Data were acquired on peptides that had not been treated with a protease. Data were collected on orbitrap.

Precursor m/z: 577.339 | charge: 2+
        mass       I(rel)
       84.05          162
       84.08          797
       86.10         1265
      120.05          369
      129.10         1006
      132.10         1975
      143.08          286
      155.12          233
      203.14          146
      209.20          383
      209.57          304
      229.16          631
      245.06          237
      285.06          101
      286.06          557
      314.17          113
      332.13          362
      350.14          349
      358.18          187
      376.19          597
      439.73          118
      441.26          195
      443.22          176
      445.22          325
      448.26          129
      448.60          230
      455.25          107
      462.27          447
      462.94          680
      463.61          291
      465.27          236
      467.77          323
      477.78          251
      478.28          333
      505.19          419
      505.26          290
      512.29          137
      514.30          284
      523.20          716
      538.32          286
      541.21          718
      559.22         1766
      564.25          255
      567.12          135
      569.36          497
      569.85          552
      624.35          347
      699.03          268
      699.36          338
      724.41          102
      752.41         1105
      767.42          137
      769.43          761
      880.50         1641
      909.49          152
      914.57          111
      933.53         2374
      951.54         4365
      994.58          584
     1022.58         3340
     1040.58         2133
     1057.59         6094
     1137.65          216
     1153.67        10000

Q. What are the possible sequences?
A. IPREQQKAAL (prob. 99%)

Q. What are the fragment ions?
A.
84.05 E-H2O immonium
84.08 K-NH3 immonium
86.10 L/I immonium
132.10 y1
203.14 y2
478.28 b4-H2O
624.35 b5
724.41 a6
752.41 b6
767.42 PREQQK internal
880.50 b7
933.53 b8-H2O
951.54 b8
994.58 a9
1022.58 b9
1040.58 y9
1153.67 prec